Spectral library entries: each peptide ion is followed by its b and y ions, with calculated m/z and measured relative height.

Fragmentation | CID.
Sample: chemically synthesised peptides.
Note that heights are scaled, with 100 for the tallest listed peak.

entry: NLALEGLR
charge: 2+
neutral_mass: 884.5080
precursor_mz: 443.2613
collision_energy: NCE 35
productMz: [175.119,228.134,288.203,294.179,299.171,329.698,345.224,386.240,412.255,474.267,541.298,587.351,598.320,658.388,711.404,771.472]
rel_int: [2,42,1,1,29,1,12,3,12,22,7,45,1,100,1,1]
assignment: ["y1","b2","y2","y5++","b3","y6++","y3","y7++","b4","y4","b5","y5","b6","y6","b7","y7"]

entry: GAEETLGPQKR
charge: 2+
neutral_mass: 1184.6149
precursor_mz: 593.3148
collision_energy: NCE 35
productMz: [175.119,258.108,293.177,303.214,349.719,387.151,400.243,431.272,464.764,488.199,506.259,528.325,529.285,564.804,585.347,601.283,658.304,698.431,755.357,799.478,883.416,928.521,1011.511,1057.564]
rel_int: [3,3,2,3,2,3,10,2,19,7,1,34,33,7,100,1,3,38,1,32,1,9,2,2]
assignment: ["y1","b3","y5++","y2","y6++","b4","y7++","y3","y8++","b5","b10++","y4","y9++","y10++","y5","b6","b7","y6","b8","y7","b9","y8","b10","y9"]

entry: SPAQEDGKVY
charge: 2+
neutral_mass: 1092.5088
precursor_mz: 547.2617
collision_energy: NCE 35
productMz: [182.081,185.092,256.129,281.150,291.150,355.671,384.188,407.190,409.245,419.701,455.219,456.725,466.266,503.746,513.230,581.293,628.257,685.279,710.336,813.374,838.394,909.431,912.442,1006.484]
rel_int: [38,10,15,29,1,3,25,15,3,2,20,100,27,37,17,24,25,5,43,98,16,21,88,1]
assignment: ["y1","b2","b3","y2","y5++","y6++","b4","b8++","y3","y7++","y8++","b9++","y4","y9++","b5","y5","b6","b7","y6","b8","y7","y8","b9","y9"]

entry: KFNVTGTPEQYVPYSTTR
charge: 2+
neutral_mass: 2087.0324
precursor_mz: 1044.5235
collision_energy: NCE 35
productMz: [377.214,390.214,464.246,489.282,557.780,590.330,622.301,627.310,633.312,647.351,670.828,721.352,724.362,731.372,748.399,749.862,800.386,823.431,845.452,856.420,906.942,906.944,957.468,974.494,980.476,986.494,1102.553,1114.553,1243.595,1265.616,1340.648,1364.684,1441.696,1461.737,1498.717,1599.765,1624.801,1698.833,1711.833,1812.876,1812.880,1913.928,1959.945]
rel_int: [1,1,2,4,1,3,1,2,1,3,1,1,95,5,16,1,1,15,1,1,1,1,1,6,5,11,3,12,3,7,100,42,10,1,28,25,2,4,1,4,4,1,1]
assignment: ["y3","b3","y4","b4","y9++","b5","y10++","y5","b11++","b6","y11++","y12++","y6","b13++","b7","y13++","y14++","y7","b8","b15++","y16++","b16++","b17++","b9","y17++","y8","b10","y9","y10","b11","y11","b12","y12","b13","y13","y14","b14","y15","b15","y16","b16","b17","y17"]

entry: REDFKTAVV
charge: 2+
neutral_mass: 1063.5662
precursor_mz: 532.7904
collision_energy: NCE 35
productMz: [217.155,259.171,274.627,286.151,288.192,389.198,389.239,390.219,401.178,424.717,474.251,517.334,548.246,664.403,676.341,777.389,779.430,848.426,908.472,947.495]
rel_int: [7,1,1,3,4,10,10,1,48,23,100,5,33,18,46,6,1,16,1,5]
assignment: ["y2","y5++","b4++","b2","y3","b6++","y4","y7++","b3","b7++","b8++","y5","b4","y6","b5","b6","y7","b7","y8","b8"]

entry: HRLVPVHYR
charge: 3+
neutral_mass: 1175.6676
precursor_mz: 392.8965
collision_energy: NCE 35
productMz: [147.587,175.119,204.129,238.124,253.664,287.658,294.167,302.190,336.185,338.182,351.724,385.719,407.251,420.254,442.261,475.241,501.785,506.320,520.312,574.310,603.373,671.362,702.441,770.431,883.515]
rel_int: [3,5,10,51,36,2,7,96,90,96,37,5,8,15,1,100,3,62,6,18,1,30,25,1,1]
assignment: ["b2++","y1","b3++","y3++","b4++","y4++","b2","b5++","y5++","y2","b6++","y6++","b3","b7++","y7++","y3","b8++","b4","y8++","y4","b5","y5","b6","y6","y7"]

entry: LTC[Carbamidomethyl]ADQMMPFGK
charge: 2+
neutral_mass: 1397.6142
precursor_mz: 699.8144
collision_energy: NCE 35
productMz: [204.134,215.139,351.203,375.170,446.207,448.255,477.215,512.733,561.234,579.296,592.748,643.272,689.292,710.336,820.333,838.395,951.373,953.422,1024.459,1048.426,1184.490,1195.495,1252.516,1285.537]
rel_int: [3,2,3,2,5,100,1,1,12,21,57,18,4,10,14,13,49,23,17,2,20,10,6,1]
assignment: ["y2","b2","y3","b3","b4","y4","y8++","y9++","b5","y5","y10++","y11++","b6","y6","b7","y7","b8","y8","y9","b9","y10","b10","b11","y11"]

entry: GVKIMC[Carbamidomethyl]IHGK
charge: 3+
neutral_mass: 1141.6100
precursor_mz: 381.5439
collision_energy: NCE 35
productMz: [143.100,147.113,157.097,171.100,204.134,227.642,265.162,285.192,307.658,341.193,345.177,373.178,398.276,429.720,454.277,470.249,493.767,498.760,529.317,543.302,614.308,689.347,745.348,802.431,858.432]
rel_int: [4,1,6,4,6,9,1,2,4,14,11,13,5,25,9,4,100,3,4,8,11,5,5,1,4]
assignment: ["b3++","y1","b2","y3++","y2","y4++","b5++","b3","y5++","y3","b6++","y6++","b4","y7++","y4","b8++","y8++","b9++","b5","y9++","y5","b6","y6","b7","y7"]

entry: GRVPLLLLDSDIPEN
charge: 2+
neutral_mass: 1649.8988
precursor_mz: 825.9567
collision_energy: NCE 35
productMz: [262.103,313.198,359.156,375.255,410.251,472.240,489.311,523.335,532.827,587.267,590.340,636.419,646.882,674.299,695.409,749.503,759.930,789.326,797.446,862.587,902.410,977.614,1015.494,1064.646,1128.578,1179.673,1241.662,1292.757,1338.715,1389.810,1437.784,1518.853]
rel_int: [1,1,43,1,1,3,1,3,1,1,2,6,4,1,3,11,12,3,1,13,5,5,3,2,2,6,1,100,2,1,1,1]
assignment: ["y2","b3","y3","b7++","b4","y4","b9++","b5","b10++","y5","b11++","b6","b12++","y6","b13++","b7","b14++","y7","y14++","b8","y8","b9","y9","b10","y10","b11","y11","b12","y12","b13","y13","b14"]

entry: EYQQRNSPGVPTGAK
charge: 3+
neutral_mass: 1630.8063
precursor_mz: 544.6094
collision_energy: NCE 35
productMz: [218.150,237.140,275.171,286.674,293.113,315.184,363.711,376.219,407.227,410.191,421.172,453.707,464.248,473.272,502.233,549.230,572.340,580.278,606.328,628.805,629.362,670.357,679.328,705.331,726.414,751.889,813.446,819.374,906.406,927.489,1159.549]
rel_int: [1,4,5,1,2,1,100,1,11,1,2,27,1,47,2,2,7,7,28,1,17,19,1,1,93,1,6,2,10,2,1]
assignment: ["y2","y5++","y3","y6++","b2","y7++","y8++","y4","y9++","b6++","b3","b7++","y10++","y5","b8++","b4","y6","b10++","y12++","b11++","y7","y13++","b12++","b5","y8","y14++","y9","b6","b7","y10","b10"]

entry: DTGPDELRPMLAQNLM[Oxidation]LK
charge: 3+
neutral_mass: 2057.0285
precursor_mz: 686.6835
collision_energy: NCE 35
productMz: [204.120,217.082,260.197,274.103,371.156,381.713,407.232,417.231,442.709,486.183,491.235,520.316,539.293,556.756,587.820,613.298,615.226,634.359,648.816,665.870,722.412,728.310,762.418,769.867,786.934,826.409,833.455,844.447,884.411,892.974,899.927,921.484,946.539,956.469,981.464,1112.504,1174.632,1225.588,1296.625]
rel_int: [1,5,3,3,2,5,8,5,6,4,2,6,4,8,32,12,47,24,19,54,43,6,14,9,6,6,14,5,13,43,8,100,14,13,9,3,5,5,1]
assignment: ["y3++","b2","y2","b3","b4","y6++","y3","y7++","b8++","b5","b9++","y4","y9++","b10++","y10++","b11++","b6","y5","b12++","y11++","y12++","b7","y6","b14++","y13++","b15++","y7","y14++","b8","y15++","b16++","y16++","y8","b17++","b9","b10","y10","b11","b12"]